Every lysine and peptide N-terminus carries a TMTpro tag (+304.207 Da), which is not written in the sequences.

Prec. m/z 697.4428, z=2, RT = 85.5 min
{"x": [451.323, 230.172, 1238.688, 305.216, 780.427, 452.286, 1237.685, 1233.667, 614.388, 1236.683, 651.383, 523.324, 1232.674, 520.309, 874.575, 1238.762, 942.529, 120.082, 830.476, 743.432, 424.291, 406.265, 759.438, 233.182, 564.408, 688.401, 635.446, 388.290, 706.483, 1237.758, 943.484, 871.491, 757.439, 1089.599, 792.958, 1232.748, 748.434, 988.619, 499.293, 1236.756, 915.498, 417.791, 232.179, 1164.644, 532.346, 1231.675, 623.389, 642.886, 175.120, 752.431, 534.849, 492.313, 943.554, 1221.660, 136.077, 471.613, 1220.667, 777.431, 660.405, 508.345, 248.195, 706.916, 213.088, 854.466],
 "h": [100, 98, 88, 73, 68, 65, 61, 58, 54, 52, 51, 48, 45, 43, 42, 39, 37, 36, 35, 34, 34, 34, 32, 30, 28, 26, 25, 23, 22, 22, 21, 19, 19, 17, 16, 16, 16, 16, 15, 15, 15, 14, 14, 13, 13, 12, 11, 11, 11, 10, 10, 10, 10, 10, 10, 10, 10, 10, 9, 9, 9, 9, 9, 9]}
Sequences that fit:
1. TNPAAALK [99%]
Chemical formula: C50[13C]14H110N12[15N]4O17 | Theoretical neutral mass: 1392.8586 Da | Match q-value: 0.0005 | Protein: Protein phosphatase 1F (Ppm1f, Q8CGA0) | Residues: 222-229 | Residues whose order the peaks leave open: P3-A4
Peaks accounted for:
  305.216 tag ion
  406.265 b1
  451.323 y1
  492.313 a2
  520.309 b2
  564.408 y2
  635.446 y3
  660.405 a4
  688.401 b4
  706.483 y4
  759.438 b5
  830.476 b6
  874.575 y6
  943.554 b7
  988.619 y7

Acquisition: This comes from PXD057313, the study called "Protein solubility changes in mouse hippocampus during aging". This sample is of Mus musculus origin. For digestion, trypsin was used. Instrument: Orbitrap Exploris 480 (fragmentation by HCD).